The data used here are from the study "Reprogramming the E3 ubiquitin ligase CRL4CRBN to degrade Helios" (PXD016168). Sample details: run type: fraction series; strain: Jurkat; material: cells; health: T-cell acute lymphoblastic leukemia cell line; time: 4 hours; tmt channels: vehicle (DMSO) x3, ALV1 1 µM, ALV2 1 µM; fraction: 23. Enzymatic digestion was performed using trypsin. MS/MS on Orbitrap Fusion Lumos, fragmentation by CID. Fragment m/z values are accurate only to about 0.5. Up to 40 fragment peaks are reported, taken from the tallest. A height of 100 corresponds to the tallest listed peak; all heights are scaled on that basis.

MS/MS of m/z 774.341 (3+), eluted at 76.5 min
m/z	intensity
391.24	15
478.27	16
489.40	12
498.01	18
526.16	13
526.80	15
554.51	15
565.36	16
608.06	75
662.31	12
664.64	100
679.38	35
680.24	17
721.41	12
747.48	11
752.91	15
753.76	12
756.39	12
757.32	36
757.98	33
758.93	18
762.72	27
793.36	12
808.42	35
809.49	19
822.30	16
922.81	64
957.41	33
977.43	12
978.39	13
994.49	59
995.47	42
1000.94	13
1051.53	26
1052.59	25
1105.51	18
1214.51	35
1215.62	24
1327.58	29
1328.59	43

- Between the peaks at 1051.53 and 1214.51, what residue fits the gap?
  With a residue mass of 163.06, tyrosine (Y) matches the gap of 162.98.

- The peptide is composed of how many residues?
  The peptide is 17 residues long.

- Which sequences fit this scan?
  [TMT6plex]-TEADM[Oxidation]EEYIWENSSSER
Probability: 0.99

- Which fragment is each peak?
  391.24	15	y3
478.27	16	y4
489.40	12	?
498.01	18	y8++
526.16	13	?
526.80	15	?
554.51	15	y9++
565.36	16	y5
608.06	75	b8++
662.31	12	y6-NH3
664.64	100	b9++
679.38	35	y6
680.24	17	y6 isotope
721.41	12	?
747.48	11	?
752.91	15	?
753.76	12	?
756.39	12	?
757.32	36	b10++
757.98	33	?
758.93	18	?
762.72	27	?
793.36	12	b5
808.42	35	y7
809.49	19	y7 isotope
822.30	16	b11++
922.81	64	b13++
957.41	33	?
977.43	12	y8-NH3
978.39	13	?
994.49	59	y8
995.47	42	y8 isotope
1000.94	13	?
1051.53	26	b7
1052.59	25	?
1105.51	18	?
1214.51	35	b8
1215.62	24	b8 isotope
1327.58	29	b9
1328.59	43	?